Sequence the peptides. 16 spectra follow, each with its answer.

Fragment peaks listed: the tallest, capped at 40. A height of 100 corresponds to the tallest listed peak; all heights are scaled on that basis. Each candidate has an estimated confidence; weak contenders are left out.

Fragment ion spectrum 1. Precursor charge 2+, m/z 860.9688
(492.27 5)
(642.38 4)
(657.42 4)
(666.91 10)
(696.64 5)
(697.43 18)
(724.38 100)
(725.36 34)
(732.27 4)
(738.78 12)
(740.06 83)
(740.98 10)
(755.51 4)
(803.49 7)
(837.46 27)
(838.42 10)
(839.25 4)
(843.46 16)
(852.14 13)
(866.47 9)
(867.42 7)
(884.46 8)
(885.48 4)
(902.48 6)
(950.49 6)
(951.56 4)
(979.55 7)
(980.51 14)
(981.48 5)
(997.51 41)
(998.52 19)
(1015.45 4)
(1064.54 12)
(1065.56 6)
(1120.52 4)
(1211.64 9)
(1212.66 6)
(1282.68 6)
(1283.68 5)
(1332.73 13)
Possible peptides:
  ELPVAFNLLPSTTYR [confident]
From protein: Uncharacterized protein (A0A8W8MR35)
Peak annotations:
(492.27 5) b5-H2O
(642.38 4) none
(657.42 4) b6
(666.91 10) none
(696.64 5) none
(697.43 18) none
(724.38 100) y6
(725.36 34) y6 isotope
(732.27 4) none
(738.78 12) none
(740.06 83) y13++
(740.98 10) none
(755.51 4) none
(803.49 7) none
(837.46 27) y7
(838.42 10) y7 isotope
(839.25 4) none
(843.46 16) none
(852.14 13) parent-H2O++
(866.47 9) b8-H2O
(867.42 7) none
(884.46 8) b8
(885.48 4) b8 isotope
(902.48 6) none
(950.49 6) y8
(951.56 4) y8 isotope
(979.55 7) b9-H2O
(980.51 14) b9-NH3
(981.48 5) b9-NH3 isotope
(997.51 41) b9
(998.52 19) b9 isotope
(1015.45 4) none
(1064.54 12) y9
(1065.56 6) y9 isotope
(1120.52 4) none
(1211.64 9) y10
(1212.66 6) y10 isotope
(1282.68 6) none
(1283.68 5) none
(1332.73 13) none

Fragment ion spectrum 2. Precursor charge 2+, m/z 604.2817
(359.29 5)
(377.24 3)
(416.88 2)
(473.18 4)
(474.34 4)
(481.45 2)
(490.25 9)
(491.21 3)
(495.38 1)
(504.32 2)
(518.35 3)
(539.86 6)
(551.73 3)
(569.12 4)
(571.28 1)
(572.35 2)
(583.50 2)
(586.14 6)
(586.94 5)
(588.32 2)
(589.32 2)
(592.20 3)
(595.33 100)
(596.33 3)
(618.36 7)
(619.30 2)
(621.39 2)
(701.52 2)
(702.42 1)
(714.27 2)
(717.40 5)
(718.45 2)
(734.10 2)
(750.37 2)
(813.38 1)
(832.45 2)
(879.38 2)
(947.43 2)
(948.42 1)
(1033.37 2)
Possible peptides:
  EMDDVKLSDR [confident]
Peak annotations:
(359.29 5) none
(377.24 3) y3
(416.88 2) none
(473.18 4) b4-H2O
(474.34 4) y8++
(481.45 2) none
(490.25 9) y4
(491.21 3) none
(495.38 1) none
(504.32 2) none
(518.35 3) none
(539.86 6) y9++
(551.73 3) none
(569.12 4) none
(571.28 1) none
(572.35 2) none
(583.50 2) none
(586.14 6) none
(586.94 5) none
(588.32 2) none
(589.32 2) none
(592.20 3) none
(595.33 100) parent-H2O++
(596.33 3) none
(618.36 7) y5
(619.30 2) y5 isotope
(621.39 2) none
(701.52 2) none
(702.42 1) none
(714.27 2) none
(717.40 5) y6
(718.45 2) none
(734.10 2) none
(750.37 2) none
(813.38 1) b7-H2O
(832.45 2) y7
(879.38 2) none
(947.43 2) y8
(948.42 1) y8 isotope
(1033.37 2) none

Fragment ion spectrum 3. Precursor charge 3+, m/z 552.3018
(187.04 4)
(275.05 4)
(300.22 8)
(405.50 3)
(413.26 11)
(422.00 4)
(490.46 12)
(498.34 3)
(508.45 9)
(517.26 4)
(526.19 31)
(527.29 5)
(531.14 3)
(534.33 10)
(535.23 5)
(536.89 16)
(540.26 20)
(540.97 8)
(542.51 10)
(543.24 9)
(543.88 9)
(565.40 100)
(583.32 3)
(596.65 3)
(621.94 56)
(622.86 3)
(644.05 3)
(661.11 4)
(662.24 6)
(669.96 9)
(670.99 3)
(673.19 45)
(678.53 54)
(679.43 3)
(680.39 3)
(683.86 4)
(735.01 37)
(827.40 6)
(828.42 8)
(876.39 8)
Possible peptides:
  GEILLGGGNIVQGYHK [fairly confident]
Peak annotations:
(187.04 4) b2
(275.05 4) none
(300.22 8) b3
(405.50 3) none
(413.26 11) b4
(422.00 4) none
(490.46 12) y14+++
(498.34 3) a5
(508.45 9) y9++
(517.26 4) none
(526.19 31) b5
(527.29 5) b5 isotope
(531.14 3) none
(534.33 10) none
(535.23 5) none
(536.89 16) y10++
(540.26 20) none
(540.97 8) none
(542.51 10) none
(543.24 9) none
(543.88 9) none
(565.40 100) y11++
(583.32 3) b6
(596.65 3) none
(621.94 56) y12++
(622.86 3) none
(644.05 3) none
(661.11 4) none
(662.24 6) none
(669.96 9) none
(670.99 3) none
(673.19 45) none
(678.53 54) y13++
(679.43 3) none
(680.39 3) none
(683.86 4) none
(735.01 37) y14++
(827.40 6) y7-NH3
(828.42 8) none
(876.39 8) none

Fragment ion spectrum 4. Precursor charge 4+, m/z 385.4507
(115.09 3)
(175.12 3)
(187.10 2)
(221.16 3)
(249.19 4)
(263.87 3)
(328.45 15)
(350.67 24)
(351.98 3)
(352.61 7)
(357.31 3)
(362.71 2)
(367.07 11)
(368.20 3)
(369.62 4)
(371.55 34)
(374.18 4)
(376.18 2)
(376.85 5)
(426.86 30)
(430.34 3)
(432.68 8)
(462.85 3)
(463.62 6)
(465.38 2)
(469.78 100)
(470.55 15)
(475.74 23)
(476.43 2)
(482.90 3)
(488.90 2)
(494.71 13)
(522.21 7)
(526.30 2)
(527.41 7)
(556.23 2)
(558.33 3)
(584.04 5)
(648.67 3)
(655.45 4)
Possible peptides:
  GGEELERIELEHK [confident]
From protein: Selenoprotein F/M domain-containing protein (A0A8W8JX33)
Peak annotations:
(115.09 3) b2
(175.12 3) none
(187.10 2) none
(221.16 3) none
(249.19 4) none
(263.87 3) none
(328.45 15) y5++
(350.67 24) none
(351.98 3) none
(352.61 7) none
(357.31 3) none
(362.71 2) none
(367.07 11) none
(368.20 3) none
(369.62 4) none
(371.55 34) none
(374.18 4) none
(376.18 2) none
(376.85 5) none
(426.86 30) none
(430.34 3) none
(432.68 8) none
(462.85 3) y7++
(463.62 6) none
(465.38 2) none
(469.78 100) y11-H2O+++
(470.55 15) none
(475.74 23) y11+++
(476.43 2) none
(482.90 3) none
(488.90 2) none
(494.71 13) y12+++
(522.21 7) none
(526.30 2) y4
(527.41 7) y8++
(556.23 2) none
(558.33 3) none
(584.04 5) y9++
(648.67 3) none
(655.45 4) y5

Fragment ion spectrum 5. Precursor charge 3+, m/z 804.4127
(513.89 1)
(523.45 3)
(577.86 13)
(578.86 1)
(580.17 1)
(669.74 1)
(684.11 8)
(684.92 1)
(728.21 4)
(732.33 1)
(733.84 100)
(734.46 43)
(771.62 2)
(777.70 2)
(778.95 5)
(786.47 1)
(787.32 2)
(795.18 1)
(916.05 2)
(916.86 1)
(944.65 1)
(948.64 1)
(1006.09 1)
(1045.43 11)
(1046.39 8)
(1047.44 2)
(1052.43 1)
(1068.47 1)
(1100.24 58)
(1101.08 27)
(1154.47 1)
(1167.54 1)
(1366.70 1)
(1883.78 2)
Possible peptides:
  VIPNRPPGIYMQPDFNVYYK [fairly confident]
From protein: Neuroglian (A0A8W8M0R5)
Peak annotations:
(513.89 1) none
(523.45 3) y8++
(577.86 13) none
(578.86 1) none
(580.17 1) none
(669.74 1) none
(684.11 8) b12++
(684.92 1) none
(728.21 4) y18-NH3+++
(732.33 1) none
(733.84 100) y18+++
(734.46 43) y11++
(771.62 2) none
(777.70 2) none
(778.95 5) none
(786.47 1) none
(787.32 2) none
(795.18 1) none
(916.05 2) none
(916.86 1) none
(944.65 1) none
(948.64 1) none
(1006.09 1) none
(1045.43 11) y8
(1046.39 8) y8 isotope
(1047.44 2) none
(1052.43 1) none
(1068.47 1) none
(1100.24 58) y18++
(1101.08 27) none
(1154.47 1) none
(1167.54 1) none
(1366.70 1) b12
(1883.78 2) none

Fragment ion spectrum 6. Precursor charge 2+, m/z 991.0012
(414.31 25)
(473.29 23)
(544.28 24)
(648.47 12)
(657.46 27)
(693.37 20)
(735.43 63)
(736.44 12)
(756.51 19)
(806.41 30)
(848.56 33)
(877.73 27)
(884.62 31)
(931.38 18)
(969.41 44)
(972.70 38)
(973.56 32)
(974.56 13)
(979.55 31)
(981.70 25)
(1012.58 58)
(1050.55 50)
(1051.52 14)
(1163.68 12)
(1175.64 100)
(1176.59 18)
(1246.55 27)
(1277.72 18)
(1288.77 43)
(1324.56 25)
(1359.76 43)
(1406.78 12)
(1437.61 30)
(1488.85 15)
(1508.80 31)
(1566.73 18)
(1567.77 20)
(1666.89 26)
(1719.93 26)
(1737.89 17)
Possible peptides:
  YEEAEALYQQVLAGTAPK [confident]
From protein: Elongation factor 1-beta (CGI_10001659, K1Q1K8)
Peak annotations:
(414.31 25) none
(473.29 23) y5
(544.28 24) y6
(648.47 12) none
(657.46 27) y7
(693.37 20) b6
(735.43 63) none
(736.44 12) none
(756.51 19) y8
(806.41 30) b7
(848.56 33) none
(877.73 27) none
(884.62 31) y9
(931.38 18) none
(969.41 44) b8
(972.70 38) none
(973.56 32) none
(974.56 13) none
(979.55 31) none
(981.70 25) none
(1012.58 58) y10
(1050.55 50) none
(1051.52 14) none
(1163.68 12) none
(1175.64 100) y11
(1176.59 18) y11 isotope
(1246.55 27) none
(1277.72 18) none
(1288.77 43) y12
(1324.56 25) b11
(1359.76 43) y13
(1406.78 12) none
(1437.61 30) b12
(1488.85 15) y14
(1508.80 31) b13
(1566.73 18) none
(1567.77 20) none
(1666.89 26) b15
(1719.93 26) b16-H2O
(1737.89 17) b16

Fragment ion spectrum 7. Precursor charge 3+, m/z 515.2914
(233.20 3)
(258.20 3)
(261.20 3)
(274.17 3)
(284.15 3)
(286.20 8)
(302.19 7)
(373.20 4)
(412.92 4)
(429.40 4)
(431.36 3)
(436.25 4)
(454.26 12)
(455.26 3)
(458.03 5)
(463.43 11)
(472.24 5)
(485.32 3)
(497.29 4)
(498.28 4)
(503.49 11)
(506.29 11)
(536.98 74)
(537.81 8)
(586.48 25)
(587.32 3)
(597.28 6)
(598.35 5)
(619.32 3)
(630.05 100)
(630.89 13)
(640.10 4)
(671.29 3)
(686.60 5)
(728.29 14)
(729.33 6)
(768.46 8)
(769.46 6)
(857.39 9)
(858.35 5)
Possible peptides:
  DGLSVFTVPLPSRR [confident]
Peak annotations:
(233.20 3) none
(258.20 3) none
(261.20 3) none
(274.17 3) none
(284.15 3) none
(286.20 8) b3
(302.19 7) none
(373.20 4) b4
(412.92 4) y7++
(429.40 4) none
(431.36 3) none
(436.25 4) none
(454.26 12) b5-H2O or y8-H2O++
(455.26 3) none
(458.03 5) none
(463.43 11) y8++
(472.24 5) b5
(485.32 3) none
(497.29 4) y4-H2O
(498.28 4) none
(503.49 11) none
(506.29 11) b10-H2O++
(536.98 74) y9++
(537.81 8) none
(586.48 25) y10++
(587.32 3) none
(597.28 6) none
(598.35 5) none
(619.32 3) b6
(630.05 100) y11++
(630.89 13) none
(640.10 4) none
(671.29 3) none
(686.60 5) y12++
(728.29 14) none
(729.33 6) none
(768.46 8) none
(769.46 6) none
(857.39 9) none
(858.35 5) none

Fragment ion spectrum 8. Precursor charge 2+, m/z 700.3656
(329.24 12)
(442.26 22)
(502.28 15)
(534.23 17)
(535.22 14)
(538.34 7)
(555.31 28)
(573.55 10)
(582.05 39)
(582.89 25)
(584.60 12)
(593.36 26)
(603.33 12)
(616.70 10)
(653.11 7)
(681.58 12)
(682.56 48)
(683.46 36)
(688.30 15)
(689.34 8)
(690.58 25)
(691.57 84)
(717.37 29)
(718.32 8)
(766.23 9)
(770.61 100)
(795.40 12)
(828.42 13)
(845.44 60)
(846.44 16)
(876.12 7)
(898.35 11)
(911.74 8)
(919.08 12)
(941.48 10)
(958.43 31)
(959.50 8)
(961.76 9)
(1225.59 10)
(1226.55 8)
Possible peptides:
  DVNLLQNTGNGVR [confident]
Peak annotations:
(329.24 12) b3
(442.26 22) b4
(502.28 15) y5
(534.23 17) none
(535.22 14) none
(538.34 7) b5-NH3
(555.31 28) b5
(573.55 10) none
(582.05 39) none
(582.89 25) none
(584.60 12) none
(593.36 26) y11++
(603.33 12) y6
(616.70 10) none
(653.11 7) none
(681.58 12) none
(682.56 48) none
(683.46 36) none
(688.30 15) none
(689.34 8) none
(690.58 25) none
(691.57 84) parent-H2O++
(717.37 29) y7
(718.32 8) y7 isotope
(766.23 9) none
(770.61 100) none
(795.40 12) none
(828.42 13) y8-NH3
(845.44 60) y8
(846.44 16) y8 isotope
(876.12 7) none
(898.35 11) b8
(911.74 8) none
(919.08 12) none
(941.48 10) y9-NH3
(958.43 31) y9
(959.50 8) y9 isotope
(961.76 9) none
(1225.59 10) b12
(1226.55 8) b12 isotope

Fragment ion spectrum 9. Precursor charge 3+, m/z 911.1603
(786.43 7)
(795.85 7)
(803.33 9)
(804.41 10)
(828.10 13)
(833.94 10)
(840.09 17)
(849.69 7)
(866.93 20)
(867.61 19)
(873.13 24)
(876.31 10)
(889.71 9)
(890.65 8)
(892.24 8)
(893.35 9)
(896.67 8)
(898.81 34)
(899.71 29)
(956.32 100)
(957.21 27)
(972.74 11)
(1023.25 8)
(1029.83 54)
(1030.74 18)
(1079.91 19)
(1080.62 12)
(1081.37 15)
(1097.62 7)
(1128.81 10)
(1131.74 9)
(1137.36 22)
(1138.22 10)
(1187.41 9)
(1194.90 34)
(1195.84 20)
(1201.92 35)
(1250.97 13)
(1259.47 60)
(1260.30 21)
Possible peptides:
  TLEDNTFPQVFNIVNTVKQSLKVP [fairly confident]
Peak annotations:
(786.43 7) none
(795.85 7) none
(803.33 9) b7-H2O
(804.41 10) b7-NH3
(828.10 13) none
(833.94 10) none
(840.09 17) y22+++ or b22+++
(849.69 7) none
(866.93 20) b15++
(867.61 19) none
(873.13 24) none
(876.31 10) none
(889.71 9) none
(890.65 8) none
(892.24 8) none
(893.35 9) none
(896.67 8) none
(898.81 34) y8
(899.71 29) none
(956.32 100) y17++
(957.21 27) none
(972.74 11) none
(1023.25 8) none
(1029.83 54) y18++
(1030.74 18) none
(1079.91 19) none
(1080.62 12) none
(1081.37 15) none
(1097.62 7) none
(1128.81 10) none
(1131.74 9) none
(1137.36 22) y20++
(1138.22 10) none
(1187.41 9) none
(1194.90 34) y21++
(1195.84 20) none
(1201.92 35) none
(1250.97 13) none
(1259.47 60) y22++ or b22++
(1260.30 21) none

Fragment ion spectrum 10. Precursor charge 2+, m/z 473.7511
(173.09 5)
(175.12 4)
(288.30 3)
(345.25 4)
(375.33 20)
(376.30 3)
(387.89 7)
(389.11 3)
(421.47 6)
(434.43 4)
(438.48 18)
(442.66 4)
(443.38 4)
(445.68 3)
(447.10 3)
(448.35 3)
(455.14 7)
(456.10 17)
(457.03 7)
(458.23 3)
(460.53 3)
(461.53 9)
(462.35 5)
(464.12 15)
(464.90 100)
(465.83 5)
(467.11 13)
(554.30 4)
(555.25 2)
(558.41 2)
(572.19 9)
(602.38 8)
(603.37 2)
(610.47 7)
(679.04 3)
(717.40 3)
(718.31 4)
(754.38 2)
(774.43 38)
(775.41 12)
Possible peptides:
  ATGDQVSIR [confident]
Peak annotations:
(173.09 5) b2
(175.12 4) y1
(288.30 3) y2
(345.25 4) b4
(375.33 20) y3
(376.30 3) y3 isotope
(387.89 7) none
(389.11 3) none
(421.47 6) none
(434.43 4) none
(438.48 18) y8++
(442.66 4) none
(443.38 4) none
(445.68 3) none
(447.10 3) none
(448.35 3) none
(455.14 7) b5-H2O
(456.10 17) b5-NH3
(457.03 7) b5-NH3 isotope
(458.23 3) none
(460.53 3) none
(461.53 9) none
(462.35 5) none
(464.12 15) none
(464.90 100) parent-H2O++
(465.83 5) none
(467.11 13) none
(554.30 4) b6-H2O
(555.25 2) none
(558.41 2) none
(572.19 9) b6
(602.38 8) y5
(603.37 2) y5 isotope
(610.47 7) none
(679.04 3) none
(717.40 3) y6
(718.31 4) none
(754.38 2) b8-H2O
(774.43 38) y7
(775.41 12) y7 isotope

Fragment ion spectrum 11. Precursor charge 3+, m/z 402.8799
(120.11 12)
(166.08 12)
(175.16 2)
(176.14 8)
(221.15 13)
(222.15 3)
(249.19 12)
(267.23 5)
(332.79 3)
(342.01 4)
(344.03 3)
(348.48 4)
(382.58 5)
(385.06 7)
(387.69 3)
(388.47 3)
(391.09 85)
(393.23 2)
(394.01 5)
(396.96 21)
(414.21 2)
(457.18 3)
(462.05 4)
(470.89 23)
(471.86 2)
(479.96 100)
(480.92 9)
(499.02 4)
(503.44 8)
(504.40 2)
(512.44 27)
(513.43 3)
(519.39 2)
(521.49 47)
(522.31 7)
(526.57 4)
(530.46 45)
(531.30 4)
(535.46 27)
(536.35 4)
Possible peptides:
  FTTSRPHLTF [confident]
Peak annotations:
(120.11 12) imm(F)
(166.08 12) y1
(175.16 2) none
(176.14 8) none
(221.15 13) a2
(222.15 3) none
(249.19 12) b2
(267.23 5) y2
(332.79 3) none
(342.01 4) none
(344.03 3) none
(348.48 4) none
(382.58 5) none
(385.06 7) none
(387.69 3) none
(388.47 3) none
(391.09 85) none
(393.23 2) none
(394.01 5) none
(396.96 21) parent-H2O+++
(414.21 2) none
(457.18 3) none
(462.05 4) none
(470.89 23) b8++ or y8-H2O++
(471.86 2) none
(479.96 100) y8++
(480.92 9) none
(499.02 4) none
(503.44 8) none
(504.40 2) none
(512.44 27) b9-H2O++
(513.43 3) none
(519.39 2) none
(521.49 47) b9++
(522.31 7) none
(526.57 4) none
(530.46 45) y9++
(531.30 4) none
(535.46 27) none
(536.35 4) none

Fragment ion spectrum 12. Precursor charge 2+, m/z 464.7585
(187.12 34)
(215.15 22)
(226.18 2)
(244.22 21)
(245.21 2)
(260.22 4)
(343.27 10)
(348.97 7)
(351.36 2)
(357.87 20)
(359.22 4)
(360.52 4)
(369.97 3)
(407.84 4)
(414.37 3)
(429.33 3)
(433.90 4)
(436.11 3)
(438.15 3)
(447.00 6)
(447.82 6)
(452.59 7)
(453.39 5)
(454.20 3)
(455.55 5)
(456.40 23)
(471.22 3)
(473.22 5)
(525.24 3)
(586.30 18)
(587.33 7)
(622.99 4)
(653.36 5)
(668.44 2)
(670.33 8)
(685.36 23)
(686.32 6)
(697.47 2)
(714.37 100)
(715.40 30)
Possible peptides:
  TIQLNDPK [confident]
Peak annotations:
(187.12 34) a2
(215.15 22) b2
(226.18 2) y2-H2O
(244.22 21) y2
(245.21 2) none
(260.22 4) none
(343.27 10) b3
(348.97 7) none
(351.36 2) none
(357.87 20) y6++
(359.22 4) y3
(360.52 4) none
(369.97 3) none
(407.84 4) none
(414.37 3) none
(429.33 3) none
(433.90 4) none
(436.11 3) none
(438.15 3) none
(447.00 6) none
(447.82 6) none
(452.59 7) none
(453.39 5) none
(454.20 3) none
(455.55 5) none
(456.40 23) none
(471.22 3) none
(473.22 5) y4
(525.24 3) none
(586.30 18) y5
(587.33 7) y5 isotope
(622.99 4) none
(653.36 5) none
(668.44 2) none
(670.33 8) none
(685.36 23) b6
(686.32 6) b6 isotope
(697.47 2) none
(714.37 100) y6
(715.40 30) y6 isotope

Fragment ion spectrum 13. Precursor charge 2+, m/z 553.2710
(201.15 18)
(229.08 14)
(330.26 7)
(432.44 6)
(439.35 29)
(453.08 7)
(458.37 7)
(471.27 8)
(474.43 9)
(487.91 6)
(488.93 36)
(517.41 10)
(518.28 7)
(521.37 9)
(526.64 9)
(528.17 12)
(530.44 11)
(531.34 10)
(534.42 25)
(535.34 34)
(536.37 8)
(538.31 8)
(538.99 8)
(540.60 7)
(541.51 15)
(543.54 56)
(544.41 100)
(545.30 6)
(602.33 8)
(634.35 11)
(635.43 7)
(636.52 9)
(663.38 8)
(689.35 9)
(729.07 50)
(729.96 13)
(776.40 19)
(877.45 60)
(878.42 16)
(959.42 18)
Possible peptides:
  DITSEEQGVK [fairly confident]
Peak annotations:
(201.15 18) a2
(229.08 14) b2
(330.26 7) b3
(432.44 6) none
(439.35 29) y8++
(453.08 7) none
(458.37 7) none
(471.27 8) none
(474.43 9) none
(487.91 6) none
(488.93 36) none
(517.41 10) none
(518.28 7) none
(521.37 9) none
(526.64 9) none
(528.17 12) b5-H2O
(530.44 11) none
(531.34 10) none
(534.42 25) none
(535.34 34) none
(536.37 8) none
(538.31 8) none
(538.99 8) none
(540.60 7) none
(541.51 15) none
(543.54 56) none
(544.41 100) parent-H2O++
(545.30 6) none
(602.33 8) none
(634.35 11) none
(635.43 7) none
(636.52 9) none
(663.38 8) none
(689.35 9) y6
(729.07 50) none
(729.96 13) none
(776.40 19) y7
(877.45 60) y8
(878.42 16) y8 isotope
(959.42 18) b9

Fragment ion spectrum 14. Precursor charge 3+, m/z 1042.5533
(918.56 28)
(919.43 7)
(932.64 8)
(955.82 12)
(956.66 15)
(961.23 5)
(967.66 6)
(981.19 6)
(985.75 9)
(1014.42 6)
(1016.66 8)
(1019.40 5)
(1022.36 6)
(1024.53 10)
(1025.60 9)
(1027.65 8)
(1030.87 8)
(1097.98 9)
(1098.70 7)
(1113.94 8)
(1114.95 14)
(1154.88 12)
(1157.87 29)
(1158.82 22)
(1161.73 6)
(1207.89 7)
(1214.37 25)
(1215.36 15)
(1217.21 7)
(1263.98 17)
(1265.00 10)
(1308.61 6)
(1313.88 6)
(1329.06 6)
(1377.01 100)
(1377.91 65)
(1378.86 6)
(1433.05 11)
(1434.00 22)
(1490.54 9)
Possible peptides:
  YPLPEVLSGSYLLTEYRPDLITMVLDK [fairly confident]
Peak annotations:
(918.56 28) y24+++
(919.43 7) none
(932.64 8) y8
(955.82 12) none
(956.66 15) b9
(961.23 5) none
(967.66 6) none
(981.19 6) none
(985.75 9) none
(1014.42 6) none
(1016.66 8) none
(1019.40 5) none
(1022.36 6) none
(1024.53 10) none
(1025.60 9) none
(1027.65 8) none
(1030.87 8) none
(1097.98 9) b19++
(1098.70 7) none
(1113.94 8) none
(1114.95 14) none
(1154.88 12) none
(1157.87 29) y20++
(1158.82 22) none
(1161.73 6) none
(1207.89 7) none
(1214.37 25) y21++
(1215.36 15) none
(1217.21 7) none
(1263.98 17) y22++
(1265.00 10) none
(1308.61 6) none
(1313.88 6) none
(1329.06 6) none
(1377.01 100) y24++
(1377.91 65) none
(1378.86 6) none
(1433.05 11) b25++ or b13
(1434.00 22) none
(1490.54 9) b26++

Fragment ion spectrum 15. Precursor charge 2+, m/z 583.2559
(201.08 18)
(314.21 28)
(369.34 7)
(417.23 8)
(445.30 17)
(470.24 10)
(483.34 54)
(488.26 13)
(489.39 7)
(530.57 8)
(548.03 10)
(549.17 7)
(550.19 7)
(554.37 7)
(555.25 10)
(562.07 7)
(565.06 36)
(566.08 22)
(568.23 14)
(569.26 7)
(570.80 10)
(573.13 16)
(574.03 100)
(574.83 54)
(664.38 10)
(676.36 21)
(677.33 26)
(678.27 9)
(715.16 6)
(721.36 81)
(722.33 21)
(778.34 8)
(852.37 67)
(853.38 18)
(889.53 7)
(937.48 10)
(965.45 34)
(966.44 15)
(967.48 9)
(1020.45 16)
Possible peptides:
  AEIMGDEDSAK [confident]
From protein: Enolase 4 (CGI_10020230, K1R4Q0)
Peak annotations:
(201.08 18) b2
(314.21 28) b3
(369.34 7) none
(417.23 8) a4
(445.30 17) b4
(470.24 10) none
(483.34 54) y9++
(488.26 13) none
(489.39 7) none
(530.57 8) none
(548.03 10) y10++
(549.17 7) none
(550.19 7) none
(554.37 7) none
(555.25 10) none
(562.07 7) none
(565.06 36) none
(566.08 22) none
(568.23 14) none
(569.26 7) none
(570.80 10) none
(573.13 16) none
(574.03 100) parent-H2O++
(574.83 54) none
(664.38 10) y6
(676.36 21) none
(677.33 26) none
(678.27 9) none
(715.16 6) none
(721.36 81) y7
(722.33 21) y7 isotope
(778.34 8) none
(852.37 67) y8
(853.38 18) y8 isotope
(889.53 7) none
(937.48 10) none
(965.45 34) y9
(966.44 15) y9 isotope
(967.48 9) none
(1020.45 16) none

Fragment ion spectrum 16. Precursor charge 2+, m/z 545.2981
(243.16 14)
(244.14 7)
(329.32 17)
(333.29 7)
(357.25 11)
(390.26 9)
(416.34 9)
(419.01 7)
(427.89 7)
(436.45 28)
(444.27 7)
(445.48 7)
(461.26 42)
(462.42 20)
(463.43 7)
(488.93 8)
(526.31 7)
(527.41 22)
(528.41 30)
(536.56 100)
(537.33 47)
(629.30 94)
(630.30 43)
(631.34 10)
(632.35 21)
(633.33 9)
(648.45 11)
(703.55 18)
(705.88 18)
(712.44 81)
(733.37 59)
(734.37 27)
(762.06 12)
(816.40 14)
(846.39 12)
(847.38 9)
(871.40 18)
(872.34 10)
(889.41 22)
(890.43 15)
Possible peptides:
  ISGVTSEIQR [confident]
Peak annotations:
(243.16 14) none
(244.14 7) none
(329.32 17) a4
(333.29 7) none
(357.25 11) b4
(390.26 9) none
(416.34 9) y3
(419.01 7) none
(427.89 7) none
(436.45 28) none
(444.27 7) none
(445.48 7) y8++
(461.26 42) none
(462.42 20) none
(463.43 7) none
(488.93 8) y9++
(526.31 7) none
(527.41 22) b6-H2O or y4-H2O
(528.41 30) none
(536.56 100) parent-H2O++
(537.33 47) none
(629.30 94) none
(630.30 43) none
(631.34 10) none
(632.35 21) y5
(633.33 9) y5 isotope
(648.45 11) none
(703.55 18) none
(705.88 18) none
(712.44 81) none
(733.37 59) y6
(734.37 27) y6 isotope
(762.06 12) none
(816.40 14) none
(846.39 12) none
(847.38 9) none
(871.40 18) y8-H2O
(872.34 10) y8-H2O isotope
(889.41 22) y8
(890.43 15) y8 isotope

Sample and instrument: The sample was sourced from Magallana gigas. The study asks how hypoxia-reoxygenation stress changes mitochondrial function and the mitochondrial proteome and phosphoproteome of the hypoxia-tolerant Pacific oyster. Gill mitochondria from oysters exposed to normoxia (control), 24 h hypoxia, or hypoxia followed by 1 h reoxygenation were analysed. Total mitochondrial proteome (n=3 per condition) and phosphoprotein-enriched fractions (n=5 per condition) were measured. Experimental condition: material: gill mitochondria; extract: phosphoprotein-enriched mitochondrial proteins. The proteins underwent trypsin digestion. MS2 resolution: low (0.5 m/z tolerance).